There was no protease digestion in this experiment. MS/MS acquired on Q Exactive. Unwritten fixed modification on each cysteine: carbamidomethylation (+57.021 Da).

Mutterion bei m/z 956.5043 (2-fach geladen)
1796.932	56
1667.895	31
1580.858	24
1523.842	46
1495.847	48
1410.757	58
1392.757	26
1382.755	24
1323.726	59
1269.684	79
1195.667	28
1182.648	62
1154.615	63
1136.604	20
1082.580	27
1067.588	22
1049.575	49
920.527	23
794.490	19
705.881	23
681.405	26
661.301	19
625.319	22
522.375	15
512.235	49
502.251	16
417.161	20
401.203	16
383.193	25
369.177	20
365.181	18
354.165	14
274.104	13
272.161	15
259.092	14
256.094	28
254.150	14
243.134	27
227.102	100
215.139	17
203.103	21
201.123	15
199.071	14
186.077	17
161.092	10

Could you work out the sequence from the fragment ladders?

The precursor sits at m/z 956.5043 with charge 2+, so the neutral mass is 1910.994 Da.

The y-ion series, read from the C-terminus, with a start of 19.018 (water plus a proton):
y 502.251: +483.233 = an unresolved gap
y 1182.648: +680.397 = an unresolved gap
y 1269.684: +87.036 = S
y 1382.755: +113.071 = L/I
Last y ion to MH+: 529.25 = an unresolved gap

b ions: N-terminus first, starting mass one proton (1.007):
b 272.161: +271.154 = an unresolved gap
b 401.203: +129.042 = E
b 1082.580: +681.377 = an unresolved gap
b 1195.667: +113.087 = L/I
b 1323.726: +128.059 = Q
b 1410.757: +87.031 = S
b 1523.842: +113.085 = L/I
b 1580.858: +57.016 = G
b 1667.895: +87.037 = S
b 1796.932: +129.037 = E
Last b ion to MH+ minus water: 97.06 = P

Across the two ladders, b 401.203 to the complement of y 1382.755: 129.05 = E
Across the two ladders, b 1082.580 to the complement of y 1182.648: 352.22 = an unresolved gap

Reading, N- to C-terminus: {271.154}EELS{352.22}LQSLGSEP (unresolved stretches are given as masses). Read L as L or I.

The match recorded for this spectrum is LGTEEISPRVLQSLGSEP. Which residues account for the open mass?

Gap 271.154 -> LGT (271.153)
Gap 352.22 -> PRV (352.222)
The peptide's calculated mass is 1910.995 Da.

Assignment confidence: 0.99
Annotated peaks: 502.251 [y5], 1182.648 [y11], 1269.684 [y12], 1382.755 [y13], 272.161 [b3], 401.203 [b4], 1082.580 [b10], 1195.667 [b11], 1323.726 [b12], 1410.757 [b13], 705.881 [b13 2+], 1523.842 [b14], 1580.858 [b15], 1667.895 [b16], 1796.932 [b17], 227.102 [y2-H2O], 1067.588 [y10-H2O], 254.150 [b3-H2O], 383.193 [b4-H2O], 512.235 [b5-H2O], 625.319 [b6-H2O], 1392.757 [b13-H2O], 1495.847 [a14], 201.123 [internal-IS], 215.139 [internal-EI-CO], 243.134 [internal-EI], 256.094 [internal-GSE-H2O], 259.092 [internal-EE], 274.104 [internal-GSE], 417.161 [internal-GTEE], 681.405 [internal-PRVLQS]